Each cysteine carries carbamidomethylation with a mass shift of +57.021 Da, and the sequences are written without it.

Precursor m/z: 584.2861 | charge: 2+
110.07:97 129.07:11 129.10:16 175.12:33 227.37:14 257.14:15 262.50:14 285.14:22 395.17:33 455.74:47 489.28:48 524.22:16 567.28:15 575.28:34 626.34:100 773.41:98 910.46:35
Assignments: 175.12 -> y1 | 489.28 -> y4 | 626.34 -> y5 | 773.41 -> y6 | 910.46 -> y7 | 455.74 -> y7(2+) | 395.17 -> b3 | 524.22 -> b4-H2O | 575.28 -> prec-H2O(2+) | 257.14 -> int HF-CO | 285.14 -> int HF | 110.07 -> immonium H
Potential peptides: {"EQHFHSQVR": "99%"}
Calculated mass: 1166.5581 Da
Matched intensity: 89%
Bonds covered: 5 of 8
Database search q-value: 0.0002
Organism: Homo sapiens
Precursor neutral mass: 1166.558 Da

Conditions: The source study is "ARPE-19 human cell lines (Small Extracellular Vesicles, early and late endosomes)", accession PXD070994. The sample comes from Homo sapiens. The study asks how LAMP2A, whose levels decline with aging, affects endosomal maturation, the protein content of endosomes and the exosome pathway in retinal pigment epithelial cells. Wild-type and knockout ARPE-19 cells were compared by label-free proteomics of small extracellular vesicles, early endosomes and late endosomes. Conditions of this sample: strain: ARPE-19; material: late endosomes; genotype: wild type. The proteins were cleaved with trypsin. Measured on Q Exactive HF.